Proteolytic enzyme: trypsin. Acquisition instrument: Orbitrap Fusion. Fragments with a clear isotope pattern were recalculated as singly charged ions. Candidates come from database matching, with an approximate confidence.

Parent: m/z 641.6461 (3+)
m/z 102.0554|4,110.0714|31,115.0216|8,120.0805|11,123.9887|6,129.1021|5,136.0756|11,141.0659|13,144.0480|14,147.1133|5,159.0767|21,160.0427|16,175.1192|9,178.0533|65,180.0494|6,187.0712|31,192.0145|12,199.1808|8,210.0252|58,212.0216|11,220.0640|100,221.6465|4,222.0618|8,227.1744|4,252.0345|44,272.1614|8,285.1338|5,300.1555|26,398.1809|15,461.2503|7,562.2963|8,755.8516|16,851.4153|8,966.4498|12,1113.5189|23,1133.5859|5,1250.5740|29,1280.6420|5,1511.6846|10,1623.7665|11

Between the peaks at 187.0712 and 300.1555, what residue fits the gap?
The gap is 113.0843, which matches leucine or isoleucine (L/I), residue mass 113.0841.

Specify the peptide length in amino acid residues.
Length: 17 residues.

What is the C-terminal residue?
Arginine, symbol R.

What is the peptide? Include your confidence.
  GEILPYHFDTSTTSAQR | confident, 99%

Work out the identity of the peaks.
{"102.0554": "imm E", "110.0714": "imm H", "120.0805": "imm F", "136.0756": "imm Y", "159.0767": "a2", "175.1192": "y1", "187.0712": "b2", "272.1614": "a3", "300.1555": "b3", "398.1809": "int. PYH", "461.2503": "y4", "562.2963": "y5", "755.8516": "y13++", "851.4153": "y8", "966.4498": "y9", "1113.5189": "y10", "1250.5740": "y11", "1623.7665": "y14"}

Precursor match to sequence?
The m/z should be 641.6463 in theory, so the error is -0.3 ppm.